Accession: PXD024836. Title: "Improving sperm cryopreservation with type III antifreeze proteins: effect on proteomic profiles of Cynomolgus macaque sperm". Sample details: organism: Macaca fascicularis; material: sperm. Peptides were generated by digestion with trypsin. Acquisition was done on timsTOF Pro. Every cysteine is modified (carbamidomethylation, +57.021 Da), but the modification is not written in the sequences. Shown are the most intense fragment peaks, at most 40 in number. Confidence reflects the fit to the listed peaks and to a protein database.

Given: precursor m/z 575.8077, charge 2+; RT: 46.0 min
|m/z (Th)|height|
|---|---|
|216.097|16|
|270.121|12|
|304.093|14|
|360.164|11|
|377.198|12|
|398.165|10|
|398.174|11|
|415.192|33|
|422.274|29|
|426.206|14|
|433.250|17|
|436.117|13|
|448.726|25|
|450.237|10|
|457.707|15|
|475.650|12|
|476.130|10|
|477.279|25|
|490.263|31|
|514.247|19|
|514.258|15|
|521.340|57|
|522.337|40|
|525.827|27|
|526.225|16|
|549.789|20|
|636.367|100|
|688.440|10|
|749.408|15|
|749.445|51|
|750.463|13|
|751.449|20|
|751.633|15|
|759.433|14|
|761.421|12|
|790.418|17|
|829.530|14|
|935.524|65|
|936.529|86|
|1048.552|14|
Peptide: SQWLDVKFK
Reliability: very high
PTMs: none
Formula: C55H83N13O14
Mass error: -15.1 ppm
Intensity explained: 40%
Neutral mass: 1149.601 Da
Stretches of unproven order: S1-Q2, K7-K9
Ions assigned: {"216.097": "b2", "415.192": "WLD internal", "422.274": "y3", "490.263": "DVKF internal", "521.340": "y4", "636.367": "y5", "749.445": "y6", "935.524": "y7"}